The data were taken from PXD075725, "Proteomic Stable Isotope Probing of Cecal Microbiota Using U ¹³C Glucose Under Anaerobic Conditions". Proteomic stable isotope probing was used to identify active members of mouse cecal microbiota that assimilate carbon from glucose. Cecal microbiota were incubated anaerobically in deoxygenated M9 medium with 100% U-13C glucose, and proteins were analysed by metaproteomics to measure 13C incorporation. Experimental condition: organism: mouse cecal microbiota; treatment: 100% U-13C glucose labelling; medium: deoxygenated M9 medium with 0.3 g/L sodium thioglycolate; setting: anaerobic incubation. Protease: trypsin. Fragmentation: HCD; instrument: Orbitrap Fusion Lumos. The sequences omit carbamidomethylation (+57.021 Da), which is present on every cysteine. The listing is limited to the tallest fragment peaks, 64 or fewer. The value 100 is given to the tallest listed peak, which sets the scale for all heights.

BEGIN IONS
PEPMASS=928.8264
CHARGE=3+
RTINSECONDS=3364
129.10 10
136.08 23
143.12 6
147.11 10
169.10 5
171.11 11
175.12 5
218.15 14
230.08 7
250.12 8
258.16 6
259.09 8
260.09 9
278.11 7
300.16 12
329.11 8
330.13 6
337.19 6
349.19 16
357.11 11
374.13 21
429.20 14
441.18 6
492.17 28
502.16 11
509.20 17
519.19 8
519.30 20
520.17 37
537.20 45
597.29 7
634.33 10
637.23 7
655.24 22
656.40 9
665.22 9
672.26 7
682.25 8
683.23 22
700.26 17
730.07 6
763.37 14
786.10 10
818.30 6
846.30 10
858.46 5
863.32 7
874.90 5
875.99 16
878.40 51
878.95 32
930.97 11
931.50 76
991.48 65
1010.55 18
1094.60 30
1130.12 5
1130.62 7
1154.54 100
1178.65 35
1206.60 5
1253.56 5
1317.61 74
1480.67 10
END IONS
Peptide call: VAEEPAPAPATPPEPTKEEVLLTEIR
Estimated confidence: 0.90
Could also be: -
Formula: C124H202N30O42
Calculated mass: 2783.4593 Da
Precursor error: -0.7 ppm
Explained intensity: 15%
Bond coverage: 8 of 25
Residues the ladder does not order: V1-A2, P7-A8, P9-T11, P12-I25
Ions assigned: {"y1": 175.12, "y15(2+)": 875.99, "y18(2+)": 1010.55, "y20(2+)": 1094.60, "y21(2+)": 1130.12, "y22(2+)": 1178.65, "b2": 171.11, "b3": 300.16, "b4": 429.20, "b6": 597.29, "a2": 143.12, "y21(2+) M+1": 1130.62}